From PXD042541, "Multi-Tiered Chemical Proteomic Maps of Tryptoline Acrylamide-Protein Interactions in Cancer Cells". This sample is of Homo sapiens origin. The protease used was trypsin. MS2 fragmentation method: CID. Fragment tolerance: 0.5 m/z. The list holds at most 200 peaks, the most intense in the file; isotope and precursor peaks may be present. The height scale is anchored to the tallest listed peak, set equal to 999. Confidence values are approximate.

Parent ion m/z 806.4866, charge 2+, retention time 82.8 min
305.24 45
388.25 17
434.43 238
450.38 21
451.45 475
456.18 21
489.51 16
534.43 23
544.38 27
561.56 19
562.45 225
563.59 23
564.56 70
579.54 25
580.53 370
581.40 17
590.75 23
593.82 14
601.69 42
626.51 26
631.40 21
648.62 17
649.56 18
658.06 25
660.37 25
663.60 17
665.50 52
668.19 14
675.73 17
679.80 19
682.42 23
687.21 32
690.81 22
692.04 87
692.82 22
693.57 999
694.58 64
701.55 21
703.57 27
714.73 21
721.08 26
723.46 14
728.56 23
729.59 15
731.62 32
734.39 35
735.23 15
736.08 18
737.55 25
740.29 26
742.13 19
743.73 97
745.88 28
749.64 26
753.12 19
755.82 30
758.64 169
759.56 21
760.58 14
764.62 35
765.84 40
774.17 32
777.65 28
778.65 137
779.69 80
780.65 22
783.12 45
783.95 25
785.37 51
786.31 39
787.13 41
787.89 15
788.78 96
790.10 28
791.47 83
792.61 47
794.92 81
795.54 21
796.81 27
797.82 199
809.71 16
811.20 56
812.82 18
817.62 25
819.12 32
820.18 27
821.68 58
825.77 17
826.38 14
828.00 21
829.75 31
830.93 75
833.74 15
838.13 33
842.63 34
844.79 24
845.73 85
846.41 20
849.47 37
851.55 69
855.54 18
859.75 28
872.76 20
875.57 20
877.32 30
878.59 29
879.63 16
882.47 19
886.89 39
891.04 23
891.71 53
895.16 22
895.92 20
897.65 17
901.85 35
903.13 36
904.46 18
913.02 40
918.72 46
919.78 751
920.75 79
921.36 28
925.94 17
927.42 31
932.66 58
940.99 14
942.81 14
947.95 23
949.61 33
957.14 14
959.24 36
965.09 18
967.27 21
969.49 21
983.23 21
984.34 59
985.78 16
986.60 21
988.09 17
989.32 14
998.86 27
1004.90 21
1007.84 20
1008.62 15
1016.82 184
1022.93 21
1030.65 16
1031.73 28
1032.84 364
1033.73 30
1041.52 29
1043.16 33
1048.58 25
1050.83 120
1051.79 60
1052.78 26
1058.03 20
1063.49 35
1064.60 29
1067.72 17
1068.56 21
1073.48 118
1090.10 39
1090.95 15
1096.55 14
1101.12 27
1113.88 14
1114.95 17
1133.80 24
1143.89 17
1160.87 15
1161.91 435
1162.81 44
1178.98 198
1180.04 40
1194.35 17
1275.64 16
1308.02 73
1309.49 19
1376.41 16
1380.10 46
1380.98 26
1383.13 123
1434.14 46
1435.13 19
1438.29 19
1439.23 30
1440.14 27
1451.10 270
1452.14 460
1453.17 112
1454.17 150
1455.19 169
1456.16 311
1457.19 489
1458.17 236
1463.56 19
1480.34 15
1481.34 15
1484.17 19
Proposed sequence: (tmtpro)-EQMLLLEK(tmtpro), probability 90%
Mods: a TMTpro tag on the N-terminus and a TMTpro tag on K8; Chemical formula: C60[13C]14H128N12[15N]4O20S; Calculated monoisotopic mass: 1610.9563 Da; Precursor error: +1.5 ppm; Source protein: HAUS augmin-like complex subunit 4 (HAUS4, Q9H6D7)
Assigned peaks: [(693.57, "y_3"), (919.78, "y_5"), (451.45, "y_1"), (1161.91, "b_7"), (580.53, "y_2"), (1032.84, "b_6"), (434.43, "b_1"), (562.45, "b_2"), (797.82, "p-18^2"), (1178.98, "y_7"), (778.65, "a_4"), (1050.83, "y_6"), (920.75, "y_5 isotope"), (694.58, "y_3 isotope"), (1051.79, "y_6 isotope"), (665.50, "a_3"), (1162.81, "b_7 isotope"), (1180.04, "y_7 isotope"), (544.38, "b_2-18"), (534.43, "a_2"), (581.40, "y_2 isotope")]